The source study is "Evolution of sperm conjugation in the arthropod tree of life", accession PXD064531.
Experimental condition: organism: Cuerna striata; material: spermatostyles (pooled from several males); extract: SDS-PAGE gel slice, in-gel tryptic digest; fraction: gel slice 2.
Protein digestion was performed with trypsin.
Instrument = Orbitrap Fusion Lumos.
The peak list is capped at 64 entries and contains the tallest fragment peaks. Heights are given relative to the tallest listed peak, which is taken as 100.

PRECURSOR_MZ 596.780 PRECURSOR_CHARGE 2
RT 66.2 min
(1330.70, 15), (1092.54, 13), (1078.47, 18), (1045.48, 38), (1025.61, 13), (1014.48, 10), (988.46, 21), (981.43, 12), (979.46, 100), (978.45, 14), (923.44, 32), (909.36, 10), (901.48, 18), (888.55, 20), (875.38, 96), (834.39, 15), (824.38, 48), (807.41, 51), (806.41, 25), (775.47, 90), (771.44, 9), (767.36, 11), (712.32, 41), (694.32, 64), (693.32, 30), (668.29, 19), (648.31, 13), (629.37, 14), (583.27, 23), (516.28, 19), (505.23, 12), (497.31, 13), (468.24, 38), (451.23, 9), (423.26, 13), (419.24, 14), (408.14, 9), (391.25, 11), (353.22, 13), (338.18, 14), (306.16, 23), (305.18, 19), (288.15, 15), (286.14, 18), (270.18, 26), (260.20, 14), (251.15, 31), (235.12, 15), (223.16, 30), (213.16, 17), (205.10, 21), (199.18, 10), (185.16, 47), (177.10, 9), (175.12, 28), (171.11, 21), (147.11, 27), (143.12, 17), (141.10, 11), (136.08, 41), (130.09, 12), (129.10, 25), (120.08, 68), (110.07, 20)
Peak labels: y1 147.11, y3 305.18, y4 468.24, y5 583.27, y6 712.32, y7 875.38, y8 988.46, y9 1045.48, b2 205.10, y1-H2O 129.10, y1-NH3 130.09, a2 177.10, int YED 408.14, immonium F 120.08, immonium Y 136.08
First choice: FGIYEDYGTK 0.99
Modifications: none; Molecular formula: C56H77N11O18; Monoisotopic mass: 1191.5448 Da; Backbone bonds with an ion: 8 of 9; Order not shown by the fragments: G8-T9
Likely also present: VLGDLPEEYR, charge 2, m/z 595.81; its peaks: y1 175.12, b2 213.16, b3 270.18, y2 338.18, y5 693.32, y6 806.41, y8 978.45